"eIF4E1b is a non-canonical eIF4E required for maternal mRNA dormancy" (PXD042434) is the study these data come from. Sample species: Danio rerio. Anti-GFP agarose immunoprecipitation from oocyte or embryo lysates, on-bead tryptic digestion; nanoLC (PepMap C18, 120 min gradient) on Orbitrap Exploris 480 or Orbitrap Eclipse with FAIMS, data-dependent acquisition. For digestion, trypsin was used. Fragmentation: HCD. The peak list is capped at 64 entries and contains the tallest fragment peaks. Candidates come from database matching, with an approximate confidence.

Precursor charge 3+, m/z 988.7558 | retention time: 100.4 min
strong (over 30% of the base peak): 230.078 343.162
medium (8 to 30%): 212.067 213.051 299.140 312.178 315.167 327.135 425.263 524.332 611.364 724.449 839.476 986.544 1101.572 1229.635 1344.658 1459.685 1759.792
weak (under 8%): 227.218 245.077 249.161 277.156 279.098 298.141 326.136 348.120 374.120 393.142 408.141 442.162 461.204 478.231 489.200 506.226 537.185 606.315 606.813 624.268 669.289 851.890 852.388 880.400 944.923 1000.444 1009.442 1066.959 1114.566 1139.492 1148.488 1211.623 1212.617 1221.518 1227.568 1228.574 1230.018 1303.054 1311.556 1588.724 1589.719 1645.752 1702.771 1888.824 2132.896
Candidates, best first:
#1 DNIYYYDEEGGGEDDQDFDLSVLHR, very high
Monoisotopic mass: 2963.2370 Da
Mass error: +2.9 ppm
Explained intensity: 92%
Cleavages seen: 22 of 24
Protein: Cadherin-1 (cdh1, Q90Z37)
Position in protein: 733-757
Neutral mass: 2963.246 Da
Peak labels:
312.178  y_2
425.263  y_3
524.332  y_4
611.364  y_5
724.449  y_6
839.476  y_7
986.544  y_8
1101.572  y_9
1229.635  y_10
1344.658  y_11
1459.685  y_12
1588.724  y_13
1645.752  y_14
1702.771  y_15
851.890  y_15 2+
1759.792  y_16
880.400  y_16 2+
1888.824  y_17
944.923  y_17 2+
1009.442  y_18 2+
2132.896  y_19
1066.959  y_19 2+
1148.488  y_20 2+
1230.018  y_21 2+
1311.556  y_22 2+
230.078  b_2
343.162  b_3
506.226  b_4
669.289  b_5
1211.623  y_10-H2O
606.315  y_10-H2O 2+
1000.444  y_18-H2O 2+
1139.492  y_20-H2O 2+
1221.518  y_21-NH3 2+
212.067  b_2-H2O
213.051  b_2-NH3
326.136  b_3-NH3
489.200  b_4-NH3
315.167  a_3
478.231  a_4
245.077  int DE
249.161  int IY-CO
277.156  int IY
279.098  int YD
299.140  int YY-CO
327.135  int YY
374.120  int DEE
408.141  int YDE
442.162  int YYD
537.185  int YDEE
606.813  y_10-H2O 2+ isotope
852.388  y_15 2+ isotope
1589.719  y_13 isotope